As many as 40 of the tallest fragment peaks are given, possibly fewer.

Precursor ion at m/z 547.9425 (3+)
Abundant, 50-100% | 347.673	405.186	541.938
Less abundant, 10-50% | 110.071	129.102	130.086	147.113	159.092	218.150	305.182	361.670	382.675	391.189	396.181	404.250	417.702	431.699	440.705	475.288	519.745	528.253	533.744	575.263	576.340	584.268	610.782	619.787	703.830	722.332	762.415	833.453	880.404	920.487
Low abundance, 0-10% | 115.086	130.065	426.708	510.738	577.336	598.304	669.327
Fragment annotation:
* 110.071 = immonium H
* 115.086 = a2
* 129.102 = y1-H2O
* 130.086 = y1-NH3
* 147.113 = y1
* 159.092 = immonium W
* 218.150 = y2
* 305.182 = y3
* 361.670 = b7^2
* 396.181 = b8-H2O^2
* 404.250 = y4
* 405.186 = b8^2
* 431.699 = b9-H2O^2
* 440.705 = b9^2
* 475.288 = y5
* 528.253 = b5
* 533.744 = b10^2
* 541.938 = p-H2O^3
* 575.263 = b11-H2O^2
* 576.340 = y6
* 584.268 = b11^2
* 610.782 = b12-H2O^2
* 619.787 = b12^2
* 669.327 = b13^2
* 703.830 = b14-H2O^2
* 722.332 = b7
* 762.415 = y7
* 833.453 = y8
* 880.404 = b9
* 920.487 = y9
Top hit: AANRDGHSAWTAVSAK (confident)
Monoisotopic mass: 1640.8019 Da
Mass error: +2.3 ppm
Species: Akkermansia muciniphila
Neutral mass: 1640.806 Da

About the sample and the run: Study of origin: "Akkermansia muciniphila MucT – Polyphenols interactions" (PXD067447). Derived from Akkermansia muciniphila ATCC BAA-835. Sample conditions: strain: MucT (ATCC BAA-835); material: cells; medium: basal medium; treatment: vehicle control; time: 12 h. The sample was digested using trypsin. Measured on Orbitrap Exploris 480 (HCD).